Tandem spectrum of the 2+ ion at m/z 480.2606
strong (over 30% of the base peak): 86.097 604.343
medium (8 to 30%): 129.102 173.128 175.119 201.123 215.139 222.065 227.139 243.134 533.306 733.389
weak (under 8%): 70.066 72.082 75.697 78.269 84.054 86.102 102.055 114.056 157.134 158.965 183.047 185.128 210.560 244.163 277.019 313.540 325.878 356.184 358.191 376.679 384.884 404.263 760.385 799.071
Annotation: 175.119 is y1; 404.263 is y3; 533.306 is y4; 604.343 is y5; 733.389 is y6; 114.056 is b1; 227.139 is b2; 356.184 is b3; 358.191 is y6-18^2; 215.139 is int. LE-28; 243.134 is int. LE; 86.097 is Imm-L/I; 102.055 is Imm-E
Call: [Acetyl]-ALEAETKR
How sure: confident
Next best: nothing close
Formula: C40H70N12O15
Calculated mass: 958.5084 Da
Error: -1.8 ppm
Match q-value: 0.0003
Neutral mass: 958.507 Da
Stretches of unproven order: T6-K7

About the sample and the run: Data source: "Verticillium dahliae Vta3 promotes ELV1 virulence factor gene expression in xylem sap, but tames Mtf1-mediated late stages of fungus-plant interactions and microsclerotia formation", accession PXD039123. Material from Verticillium dahliae JR2 was analysed. The sample: strain: JR2; material: mycelium; medium: potato dextrose medium; time: 5 days growth; extract: GFP-Trap pull-down eluate. The enzyme used for digestion was trypsin. Spectra were acquired on Q Exactive HF. Charge deconvolution was applied to those fragments whose charge was readable.